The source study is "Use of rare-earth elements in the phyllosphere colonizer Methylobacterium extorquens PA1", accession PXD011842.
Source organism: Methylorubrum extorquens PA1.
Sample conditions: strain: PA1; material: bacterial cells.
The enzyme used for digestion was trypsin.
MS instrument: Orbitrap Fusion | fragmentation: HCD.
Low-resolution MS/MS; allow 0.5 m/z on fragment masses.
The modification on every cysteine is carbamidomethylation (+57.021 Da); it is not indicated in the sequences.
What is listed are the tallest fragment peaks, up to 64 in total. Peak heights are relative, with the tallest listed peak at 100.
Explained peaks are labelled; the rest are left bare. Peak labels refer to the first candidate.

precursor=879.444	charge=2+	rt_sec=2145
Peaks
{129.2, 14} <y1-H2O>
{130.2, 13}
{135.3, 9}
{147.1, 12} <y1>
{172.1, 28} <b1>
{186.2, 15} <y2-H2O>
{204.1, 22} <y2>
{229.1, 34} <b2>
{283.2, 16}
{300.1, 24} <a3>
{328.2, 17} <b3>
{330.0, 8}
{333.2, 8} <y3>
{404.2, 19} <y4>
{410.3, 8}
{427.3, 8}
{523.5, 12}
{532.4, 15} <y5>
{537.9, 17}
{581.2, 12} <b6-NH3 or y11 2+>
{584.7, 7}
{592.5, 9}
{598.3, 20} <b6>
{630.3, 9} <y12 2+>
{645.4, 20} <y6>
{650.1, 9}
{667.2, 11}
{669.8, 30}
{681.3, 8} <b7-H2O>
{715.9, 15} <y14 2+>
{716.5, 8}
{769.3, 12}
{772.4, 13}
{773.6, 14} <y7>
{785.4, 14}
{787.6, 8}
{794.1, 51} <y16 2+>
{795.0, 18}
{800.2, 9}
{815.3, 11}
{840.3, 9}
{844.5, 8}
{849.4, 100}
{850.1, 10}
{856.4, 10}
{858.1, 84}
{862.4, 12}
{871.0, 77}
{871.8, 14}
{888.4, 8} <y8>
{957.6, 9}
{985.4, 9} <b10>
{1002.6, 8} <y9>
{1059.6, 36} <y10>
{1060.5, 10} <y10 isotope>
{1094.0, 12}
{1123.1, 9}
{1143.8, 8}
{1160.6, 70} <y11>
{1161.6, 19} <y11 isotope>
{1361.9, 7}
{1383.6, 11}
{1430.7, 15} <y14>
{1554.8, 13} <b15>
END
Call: [Carbamyl]-QGVGNVTGNDKLQAEGK
Estimated probability: 90%
Formula: C71H120N24O28; Theoretical neutral mass: 1756.8704 Da; Matched intensity: 46%; Bonds covered: 15 of 16; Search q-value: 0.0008; Source protein: CsbD family protein (BK022_12065, A0A1S1P5K7); Position in protein: 21-37; Species: Methylorubrum extorquens